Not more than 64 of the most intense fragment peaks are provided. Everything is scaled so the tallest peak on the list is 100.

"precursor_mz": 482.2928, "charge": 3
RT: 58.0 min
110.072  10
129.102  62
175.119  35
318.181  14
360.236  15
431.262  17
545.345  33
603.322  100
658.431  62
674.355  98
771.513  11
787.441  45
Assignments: y(1) (175.119), y(3) (360.236), y(6) (603.322), y(7) (674.355), y(8) (787.441), b(5) (545.345), b(6) (658.431), b(7) (771.513), FGI internal (318.181), FGII internal (431.262)
Ranked matches:
1. KVFGIILAGGEGKR (confidence 90%)
Modified residues: none
Monoisotopic mass: 1443.8562 Da
Matched intensity: 86%
Backbone bonds with an ion: 6 of 13
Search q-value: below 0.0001
Stretches of unproven order: K1-I5, G9-E11, G12-K13

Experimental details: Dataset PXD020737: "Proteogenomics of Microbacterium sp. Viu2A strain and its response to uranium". The material is from Microbacterium sp. Experimental condition: strain: Viu2A. enzyme=trypsin. The data come from Q Exactive HF.